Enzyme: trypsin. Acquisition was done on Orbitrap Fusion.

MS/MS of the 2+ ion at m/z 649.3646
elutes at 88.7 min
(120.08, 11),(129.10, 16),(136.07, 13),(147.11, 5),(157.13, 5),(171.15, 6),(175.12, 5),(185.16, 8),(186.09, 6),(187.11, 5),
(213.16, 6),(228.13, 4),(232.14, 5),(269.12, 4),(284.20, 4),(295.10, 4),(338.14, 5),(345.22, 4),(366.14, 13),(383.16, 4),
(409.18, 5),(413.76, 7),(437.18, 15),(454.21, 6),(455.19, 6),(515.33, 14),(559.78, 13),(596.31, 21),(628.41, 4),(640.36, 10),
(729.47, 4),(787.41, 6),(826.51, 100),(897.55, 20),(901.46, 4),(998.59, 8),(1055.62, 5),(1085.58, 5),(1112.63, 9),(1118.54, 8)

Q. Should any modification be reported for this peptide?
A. No modifications to list.

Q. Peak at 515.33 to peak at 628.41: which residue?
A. The peaks are 113.08 apart, matching leucine or isoleucine (L/I) with residue mass 113.08.

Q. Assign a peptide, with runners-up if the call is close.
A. ANGGTAPTIGLLGR
P(correct): 0.99

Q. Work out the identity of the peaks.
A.
175.12	y(1)
232.14	y(2)
345.22	y(3)
515.33	y(5)
628.41	y(6)
826.51	y(8)
413.76	y(8)^2
897.55	y(9)
998.59	y(10)
1055.62	y(11)
1112.63	y(12)
186.09	b(2)
383.16	b(5)-18
454.21	b(6)-18
455.19	b(6)-17
640.36	prec-18^2
284.20	int(IGL)

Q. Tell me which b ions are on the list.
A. b2.